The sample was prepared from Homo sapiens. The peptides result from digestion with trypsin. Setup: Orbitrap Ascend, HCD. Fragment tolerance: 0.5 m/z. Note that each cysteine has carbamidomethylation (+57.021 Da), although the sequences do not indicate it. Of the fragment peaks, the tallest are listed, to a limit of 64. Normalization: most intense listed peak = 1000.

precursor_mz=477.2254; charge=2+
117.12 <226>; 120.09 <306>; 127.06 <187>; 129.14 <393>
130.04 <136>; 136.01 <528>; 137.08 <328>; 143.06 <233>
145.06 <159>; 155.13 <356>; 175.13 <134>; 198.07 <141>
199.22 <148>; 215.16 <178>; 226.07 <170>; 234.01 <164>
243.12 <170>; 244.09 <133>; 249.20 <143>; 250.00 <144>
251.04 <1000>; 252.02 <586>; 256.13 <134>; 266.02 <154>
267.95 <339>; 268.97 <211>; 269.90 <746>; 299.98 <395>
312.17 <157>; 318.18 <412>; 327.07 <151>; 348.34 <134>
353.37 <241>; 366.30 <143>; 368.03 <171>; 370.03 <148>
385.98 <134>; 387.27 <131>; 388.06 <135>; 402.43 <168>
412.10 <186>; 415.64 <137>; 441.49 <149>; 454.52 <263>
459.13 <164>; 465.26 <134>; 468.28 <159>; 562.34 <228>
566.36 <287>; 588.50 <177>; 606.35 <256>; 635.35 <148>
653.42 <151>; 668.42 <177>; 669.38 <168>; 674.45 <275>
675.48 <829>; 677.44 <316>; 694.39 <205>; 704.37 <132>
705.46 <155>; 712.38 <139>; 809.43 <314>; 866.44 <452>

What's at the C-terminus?
That is lysine (K).

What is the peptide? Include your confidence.
1. SGDQTFYK(+8.01) - almost certain

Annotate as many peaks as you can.
ion	m/z
y1	155.13
y2	318.18
y3	465.26
y4	566.36
y5	694.39
y6	809.43
y7	866.44
b2	145.06
b2-H2O	127.06
a2	117.12
precursor-H2O++	468.28
Imm-F	120.09
Imm-Y	136.01

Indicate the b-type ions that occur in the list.
b2.